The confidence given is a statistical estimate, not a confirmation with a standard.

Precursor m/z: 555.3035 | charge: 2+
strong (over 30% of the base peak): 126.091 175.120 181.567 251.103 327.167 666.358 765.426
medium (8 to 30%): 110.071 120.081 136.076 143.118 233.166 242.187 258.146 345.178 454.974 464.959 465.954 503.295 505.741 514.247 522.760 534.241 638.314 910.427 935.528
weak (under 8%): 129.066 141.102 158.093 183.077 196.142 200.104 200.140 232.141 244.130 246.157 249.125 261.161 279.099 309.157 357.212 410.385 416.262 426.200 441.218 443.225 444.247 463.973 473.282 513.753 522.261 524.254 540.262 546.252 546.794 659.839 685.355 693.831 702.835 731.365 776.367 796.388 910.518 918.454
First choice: SSK(ac)VYSK(ac)AR (probable, 90%)
Elemental formula: C48H80N14O16
Precursor error: +4.3 ppm
Explained intensity: 48%
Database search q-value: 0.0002
Protein: Protein IVY1 (IVY1, Q04934)
Location: 73-81
Observed mass: 1108.592 Da
Residues the ladder does not order: none
Assigned peaks:
| m/z | ion |
|---|---|
| 126.091 | imm(K(ac)-NH3) |
| 136.076 | imm(Y) |
| 143.118 | imm(K(ac)) |
| 158.093 | y1-NH3 |
| 175.120 | y1 |
| 246.157 | y2 |
| 327.167 | b3-H2O |
| 345.178 | b3 |
| 357.212 | int(SK(ac)V) |
| 416.262 | y3 |
| 444.247 | b4 |
| 503.295 | y4 |
| 546.794 | prec-NH3++ |
| 666.358 | y5 |
| 765.426 | y6 |
| 918.454 | b8-NH3 |
| 935.528 | y7 |

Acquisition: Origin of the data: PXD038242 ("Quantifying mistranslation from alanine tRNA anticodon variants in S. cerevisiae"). Organism(s): Saccharomyces cerevisiae. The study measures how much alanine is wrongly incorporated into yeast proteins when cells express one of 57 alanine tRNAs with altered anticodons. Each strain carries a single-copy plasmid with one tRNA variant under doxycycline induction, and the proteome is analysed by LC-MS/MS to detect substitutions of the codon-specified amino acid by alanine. Cleavage enzyme: trypsin. The instrument was Orbitrap Eclipse, and the fragmentation method was HCD.